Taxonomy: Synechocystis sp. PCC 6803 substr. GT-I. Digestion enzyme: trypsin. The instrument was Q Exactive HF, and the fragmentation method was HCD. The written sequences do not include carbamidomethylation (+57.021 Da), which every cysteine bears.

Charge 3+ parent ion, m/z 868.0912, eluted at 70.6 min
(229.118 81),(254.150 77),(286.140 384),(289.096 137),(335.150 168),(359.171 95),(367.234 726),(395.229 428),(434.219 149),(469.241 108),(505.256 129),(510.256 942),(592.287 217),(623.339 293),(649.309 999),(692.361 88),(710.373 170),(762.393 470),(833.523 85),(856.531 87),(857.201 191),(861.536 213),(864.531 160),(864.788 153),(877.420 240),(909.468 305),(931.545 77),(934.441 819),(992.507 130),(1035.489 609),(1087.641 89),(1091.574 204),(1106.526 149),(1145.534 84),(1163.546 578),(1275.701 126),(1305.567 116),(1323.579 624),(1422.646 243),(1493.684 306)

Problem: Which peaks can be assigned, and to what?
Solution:
335.15  y2 +CR
434.22  y3 +V
505.26  y4 +A
592.29  y5 +S
649.31  y6 +G
762.39  y7 +I
877.42  y8 +D
934.44  y9 +G
1035.49  y10 +T
1106.53  y11 +A
1163.55  y12 +G
1323.58  y13 +C
1422.65  y14 +V
1493.68  y15 +A
395.23  b4
510.26  b5 +D
623.34  b6 +L
710.37  b7 +S
909.47  b9 +QA
1145.53  y12-H2O
1305.57  y13-H2O
692.36  b7-H2O
992.51  b10-H2O
1091.57  b11-H2O
254.15  a3
367.23  a4
229.12  internal ID
286.14  internal GID
289.10  internal CGA

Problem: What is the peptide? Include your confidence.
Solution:
  [Gln->pyro-Glu]-QLGIDLSQATVAVCGATGDIGSAVCR	firm
Likely interfering peptide: TAWVFPGQGSQAVGMGVDLLSTAIAK/3 at m/z 868.79, with b3 359.17, y9 931.55, y11 1087.64, y13 1275.70